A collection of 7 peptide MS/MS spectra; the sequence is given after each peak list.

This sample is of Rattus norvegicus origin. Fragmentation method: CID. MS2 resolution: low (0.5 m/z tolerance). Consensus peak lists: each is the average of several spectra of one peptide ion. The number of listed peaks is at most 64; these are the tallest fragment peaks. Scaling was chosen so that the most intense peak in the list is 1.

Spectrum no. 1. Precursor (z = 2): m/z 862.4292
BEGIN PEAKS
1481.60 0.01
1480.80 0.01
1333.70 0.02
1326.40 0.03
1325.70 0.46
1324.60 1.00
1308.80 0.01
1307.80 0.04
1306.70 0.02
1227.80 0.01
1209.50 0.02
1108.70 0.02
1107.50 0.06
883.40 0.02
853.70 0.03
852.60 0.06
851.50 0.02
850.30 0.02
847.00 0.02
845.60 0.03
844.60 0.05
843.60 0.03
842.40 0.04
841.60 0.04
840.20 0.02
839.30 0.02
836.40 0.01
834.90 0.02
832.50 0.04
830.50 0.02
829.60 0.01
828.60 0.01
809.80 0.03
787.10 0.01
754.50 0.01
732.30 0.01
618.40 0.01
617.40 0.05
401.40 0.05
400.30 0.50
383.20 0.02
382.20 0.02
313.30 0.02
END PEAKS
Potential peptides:
#1 SRFPEHELNVDPQR, 0.99
Elemental formula: C74H114N24O24; Calculated mass: 1722.8438 Da; Cleavages seen: 3 of 13
What each peak is:
mz,ion
382.20,y3-H2O
400.30,y3
401.40,y3 isotope
617.40,b5
618.40,b5 isotope
841.60,y7
883.40,b7
1107.50,y9
1108.70,y9 isotope
1307.80,b11-NH3
1308.80,b11-NH3 isotope
1324.60,b11
1325.70,b11 isotope

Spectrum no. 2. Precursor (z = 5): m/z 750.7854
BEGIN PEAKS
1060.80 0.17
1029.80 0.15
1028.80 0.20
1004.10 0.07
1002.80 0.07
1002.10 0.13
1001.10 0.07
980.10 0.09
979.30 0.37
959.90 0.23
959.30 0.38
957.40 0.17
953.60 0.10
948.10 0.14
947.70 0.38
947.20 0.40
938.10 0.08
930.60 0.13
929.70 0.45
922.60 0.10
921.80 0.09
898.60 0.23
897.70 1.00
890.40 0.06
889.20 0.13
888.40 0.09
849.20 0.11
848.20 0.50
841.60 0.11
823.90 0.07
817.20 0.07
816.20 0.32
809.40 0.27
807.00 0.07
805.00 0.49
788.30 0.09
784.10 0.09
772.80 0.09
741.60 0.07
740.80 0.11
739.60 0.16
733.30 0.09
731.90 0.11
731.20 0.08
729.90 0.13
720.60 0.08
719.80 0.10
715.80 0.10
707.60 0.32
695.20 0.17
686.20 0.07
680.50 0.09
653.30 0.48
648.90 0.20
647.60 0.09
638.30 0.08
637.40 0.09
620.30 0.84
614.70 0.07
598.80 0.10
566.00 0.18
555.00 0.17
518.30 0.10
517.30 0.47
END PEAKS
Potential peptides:
#1 RNPQKEEIIGSGEQQYVYIEDGDLIKTEGATLR, 0.90
Elemental formula: C162H261N45O57; Calculated mass: 3748.8908 Da; Cleavages seen: 8 of 32
What each peak is:
mz,ion
517.30,y5
518.30,y5 isotope
555.00,b9 2+
620.30,b16 3+
653.30,b17 3+
707.60,b18 3+
784.10,b14 2+
816.20,y15 2+
848.20,b15 2+
897.70,y16 2+
929.70,b16 2+
938.10,y17-H2O 2+
947.20,y17 2+
959.30,b25 3+
979.30,b17 2+
1028.80,y18 2+
1060.80,b18 2+

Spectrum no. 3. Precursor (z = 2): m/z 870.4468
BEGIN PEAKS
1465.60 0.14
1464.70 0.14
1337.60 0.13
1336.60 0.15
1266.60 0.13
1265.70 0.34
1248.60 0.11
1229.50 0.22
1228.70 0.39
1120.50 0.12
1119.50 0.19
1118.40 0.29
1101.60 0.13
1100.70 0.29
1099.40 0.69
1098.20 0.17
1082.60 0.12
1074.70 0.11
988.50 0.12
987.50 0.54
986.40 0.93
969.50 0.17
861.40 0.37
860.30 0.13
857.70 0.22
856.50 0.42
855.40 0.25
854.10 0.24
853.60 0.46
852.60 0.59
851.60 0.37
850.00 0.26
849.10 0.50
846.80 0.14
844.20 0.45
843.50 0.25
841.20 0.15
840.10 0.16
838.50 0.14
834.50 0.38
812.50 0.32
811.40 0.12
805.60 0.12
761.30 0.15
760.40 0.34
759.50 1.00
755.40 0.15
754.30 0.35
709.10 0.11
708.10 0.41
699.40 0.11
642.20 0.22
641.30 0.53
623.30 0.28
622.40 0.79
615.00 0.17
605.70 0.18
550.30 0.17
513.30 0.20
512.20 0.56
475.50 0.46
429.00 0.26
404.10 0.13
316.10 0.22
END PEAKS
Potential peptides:
#1 Q[Gln->pyro-Glu]TLWELLNHFAQTR, 0.99
Elemental formula: C80H118N22O22; Calculated mass: 1738.8791 Da; Cleavages seen: 9 of 13
What each peak is:
mz,ion
404.10,y3
475.50,y4
512.20,b4
513.30,b4 isotope
550.30,y9 2+
615.00,y10 2+
622.40,y5
641.30,b5
642.20,b5 isotope
708.10,y11 2+
754.30,b6
755.40,b6 isotope
759.50,y6
760.40,y6 isotope
855.40,y7-H2O
861.40,p-H2O 2+
969.50,y8-NH3
986.40,y8
987.50,y8 isotope
1082.60,y9-NH3
1099.40,y9
1100.70,b9-H2O
1101.60,b9-H2O isotope
1118.40,b9
1119.50,b9 isotope
1228.70,y10
1229.50,y10 isotope
1248.60,b10-NH3
1265.70,b10
1266.60,b10 isotope
1336.60,b11
1337.60,b11 isotope
1464.70,b12
1465.60,b12 isotope

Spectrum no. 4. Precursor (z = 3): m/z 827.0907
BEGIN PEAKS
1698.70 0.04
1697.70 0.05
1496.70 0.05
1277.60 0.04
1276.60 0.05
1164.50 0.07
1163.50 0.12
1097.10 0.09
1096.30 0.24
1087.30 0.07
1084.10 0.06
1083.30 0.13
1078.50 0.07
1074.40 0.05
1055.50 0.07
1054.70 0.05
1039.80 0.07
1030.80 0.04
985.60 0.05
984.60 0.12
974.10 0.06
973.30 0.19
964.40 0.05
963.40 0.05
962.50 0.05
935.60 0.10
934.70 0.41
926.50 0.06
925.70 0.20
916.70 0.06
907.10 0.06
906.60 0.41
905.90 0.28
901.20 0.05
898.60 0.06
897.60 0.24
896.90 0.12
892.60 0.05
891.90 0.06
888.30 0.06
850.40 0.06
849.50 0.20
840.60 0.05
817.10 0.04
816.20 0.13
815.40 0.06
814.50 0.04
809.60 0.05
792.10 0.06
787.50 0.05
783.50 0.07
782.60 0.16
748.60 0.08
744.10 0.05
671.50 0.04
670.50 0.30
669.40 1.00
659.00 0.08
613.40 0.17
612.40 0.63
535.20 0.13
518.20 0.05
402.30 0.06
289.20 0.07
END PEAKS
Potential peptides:
#1 SNIGYGSGLGSGIGGFASDIGPLLNR, 0.99
Elemental formula: C108H171N31O36; Calculated mass: 2478.2503 Da; Cleavages seen: 16 of 25
What each peak is:
mz,ion
289.20,y2
402.30,y3
518.20,b5-NH3
535.20,b5
612.40,y5
613.40,y5 isotope
659.00,y13 2+
669.40,y6
670.50,y6 isotope
744.10,y15 2+
748.60,b17 2+
782.60,y7
783.50,y7 isotope
787.50,y16 2+
792.10,b18 2+
816.20,y17 2+
840.60,b19-H2O 2+
849.50,b9 or b19 2+
896.90,b20-H2O 2+
897.60,y8
898.60,y8 isotope
901.20,y19 2+
905.90,b20 2+
925.70,b21-H2O 2+
934.70,b21 2+
973.30,y21 2+
984.60,y9
985.60,y9 isotope
1039.80,b23 2+
1054.70,y22 2+
1055.50,y10
1083.30,y23 2+
1087.30,b24-H2O 2+
1096.30,b24 2+
1163.50,b13
1164.50,b13 isotope
1697.70,b19
1698.70,b19 isotope

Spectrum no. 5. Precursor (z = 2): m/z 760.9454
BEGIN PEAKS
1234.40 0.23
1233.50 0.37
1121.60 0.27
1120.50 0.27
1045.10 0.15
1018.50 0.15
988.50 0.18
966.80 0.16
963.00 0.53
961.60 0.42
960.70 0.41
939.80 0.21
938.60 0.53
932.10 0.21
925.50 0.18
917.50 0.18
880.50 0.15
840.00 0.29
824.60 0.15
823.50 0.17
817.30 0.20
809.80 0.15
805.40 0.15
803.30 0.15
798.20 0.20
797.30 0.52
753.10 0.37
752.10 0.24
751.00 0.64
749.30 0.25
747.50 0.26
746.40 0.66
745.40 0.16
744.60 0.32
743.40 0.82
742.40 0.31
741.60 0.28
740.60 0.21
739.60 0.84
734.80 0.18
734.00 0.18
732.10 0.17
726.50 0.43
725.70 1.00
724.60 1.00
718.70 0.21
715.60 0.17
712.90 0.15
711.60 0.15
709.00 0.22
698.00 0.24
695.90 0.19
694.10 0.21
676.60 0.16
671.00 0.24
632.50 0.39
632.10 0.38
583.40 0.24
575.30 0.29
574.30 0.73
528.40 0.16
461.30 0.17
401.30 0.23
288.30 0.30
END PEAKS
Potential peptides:
#1 Q[Gln->pyro-Glu]FPVGADVPLLILR, 0.90
Elemental formula: C73H117N17O18; Calculated mass: 1519.8763 Da; Cleavages seen: 6 of 13
What each peak is:
mz,ion
288.30,y2
401.30,y3
583.40,b6 or y11 2+
632.10,y12 2+
724.60,y6
797.30,b8
798.20,b8 isotope
823.50,y7
938.60,y8
1120.50,b11
1233.50,b12
1234.40,b12 isotope

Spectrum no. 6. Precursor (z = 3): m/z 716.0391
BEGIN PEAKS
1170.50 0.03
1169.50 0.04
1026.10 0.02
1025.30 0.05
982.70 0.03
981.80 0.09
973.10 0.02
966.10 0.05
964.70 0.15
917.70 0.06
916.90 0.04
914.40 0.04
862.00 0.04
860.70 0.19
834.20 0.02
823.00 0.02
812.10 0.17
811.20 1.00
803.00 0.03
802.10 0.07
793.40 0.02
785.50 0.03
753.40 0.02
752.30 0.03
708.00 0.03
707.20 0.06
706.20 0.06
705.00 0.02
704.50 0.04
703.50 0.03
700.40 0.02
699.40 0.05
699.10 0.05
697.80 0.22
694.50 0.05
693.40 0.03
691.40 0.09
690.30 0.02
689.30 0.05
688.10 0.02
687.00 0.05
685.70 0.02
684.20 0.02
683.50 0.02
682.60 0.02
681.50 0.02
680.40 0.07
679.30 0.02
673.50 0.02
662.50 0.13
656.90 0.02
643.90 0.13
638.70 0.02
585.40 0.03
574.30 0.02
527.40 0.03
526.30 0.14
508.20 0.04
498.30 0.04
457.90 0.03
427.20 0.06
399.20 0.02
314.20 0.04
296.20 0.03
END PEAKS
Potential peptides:
#1 PSEIVPEPKPASPGADEIQGK, 0.99
Elemental formula: C94H152N24O33; Calculated mass: 2145.0954 Da; Cleavages seen: 8 of 20
What each peak is:
mz,ion
296.20,b3-H2O
526.30,b5
527.40,b5 isotope
574.30,y5
585.40,y12 2+
689.30,y6
690.30,y6 isotope
697.80,y14 2+
752.30,b7
811.20,y16 2+
860.70,y17 2+
914.40,y9
981.80,y19 2+
1169.50,y12
1170.50,y12 isotope

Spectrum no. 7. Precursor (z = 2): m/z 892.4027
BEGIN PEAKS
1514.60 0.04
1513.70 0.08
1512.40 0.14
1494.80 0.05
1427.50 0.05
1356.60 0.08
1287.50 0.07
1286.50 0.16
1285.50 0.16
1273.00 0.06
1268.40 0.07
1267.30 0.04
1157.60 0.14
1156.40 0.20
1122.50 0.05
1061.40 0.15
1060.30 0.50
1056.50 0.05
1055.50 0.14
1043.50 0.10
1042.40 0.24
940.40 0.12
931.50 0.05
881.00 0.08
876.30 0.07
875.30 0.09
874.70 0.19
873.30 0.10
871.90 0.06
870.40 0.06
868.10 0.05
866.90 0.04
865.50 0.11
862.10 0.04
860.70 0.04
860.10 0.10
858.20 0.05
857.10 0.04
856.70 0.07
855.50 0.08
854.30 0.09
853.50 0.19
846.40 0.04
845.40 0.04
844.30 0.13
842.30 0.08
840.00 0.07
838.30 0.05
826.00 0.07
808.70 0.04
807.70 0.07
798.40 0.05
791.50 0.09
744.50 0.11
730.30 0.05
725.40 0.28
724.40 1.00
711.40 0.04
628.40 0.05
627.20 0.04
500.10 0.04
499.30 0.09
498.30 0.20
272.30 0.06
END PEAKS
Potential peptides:
#1 VAGEAAETDSEPEPEPR, 0.99
Elemental formula: C73H114N20O32; Calculated mass: 1782.7908 Da; Cleavages seen: 11 of 16
What each peak is:
mz,ion
272.30,y2
498.30,y4
627.20,y5
628.40,b7
711.40,b8-H2O
724.40,y6
725.40,y6 isotope
844.30,b9
845.40,b9 isotope
853.50,y7
931.50,b10
940.40,y8
1042.40,b11-H2O
1043.50,b11-H2O isotope
1055.50,y9
1056.50,y9 isotope
1060.30,b11
1061.40,b11 isotope
1156.40,y10
1285.50,y11
1286.50,b13
1287.50,b13 isotope
1356.60,y12
1427.50,y13
1512.40,b15